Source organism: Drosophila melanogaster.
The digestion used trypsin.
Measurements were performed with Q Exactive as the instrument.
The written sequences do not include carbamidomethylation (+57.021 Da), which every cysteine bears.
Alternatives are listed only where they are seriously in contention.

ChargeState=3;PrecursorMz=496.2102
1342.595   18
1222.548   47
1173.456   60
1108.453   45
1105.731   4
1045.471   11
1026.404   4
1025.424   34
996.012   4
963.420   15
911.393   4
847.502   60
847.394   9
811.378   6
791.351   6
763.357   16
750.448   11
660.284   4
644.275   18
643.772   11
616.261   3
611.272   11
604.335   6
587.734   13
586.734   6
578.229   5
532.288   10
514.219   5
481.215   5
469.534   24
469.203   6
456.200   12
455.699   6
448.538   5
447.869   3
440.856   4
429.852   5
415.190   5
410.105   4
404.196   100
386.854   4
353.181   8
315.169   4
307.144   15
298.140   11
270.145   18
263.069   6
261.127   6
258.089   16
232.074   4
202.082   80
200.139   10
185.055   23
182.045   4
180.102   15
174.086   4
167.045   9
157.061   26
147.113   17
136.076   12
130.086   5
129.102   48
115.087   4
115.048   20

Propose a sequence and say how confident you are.
SNIM(ox)DM(ox)CAKPCK
ID confidence: 0.99
Lower-ranked matches: none close

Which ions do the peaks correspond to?
y1-H2O = 129.10, y1-NH3 = 130.09, y1 = 147.11, a2 = 174.09, b2-NH3 = 185.06, b2 = 202.08, b3-NH3 = 298.14, y2 = 307.14, b3 = 315.17, y3 = 404.20, internal M(ox)DM(ox) = 410.11, y7++ = 455.70, y4 = 532.29, y9-NH3++ = 578.23, y9++ = 586.73, y6 = 763.36, y8 = 1025.42, y9-CH4SO = 1108.45

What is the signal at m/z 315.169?
m/z 315.169 is identified as b3, representing the first 3 residues (SNI), charge 1+.

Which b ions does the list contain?
b2 and b3.

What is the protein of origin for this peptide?
AT20528p (CG3213, A9UN17), residues 75 to 86; number of other genes with the same peptide: 1.

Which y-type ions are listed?
y1, y2, y3, y4, y6, y7, y8 and y9.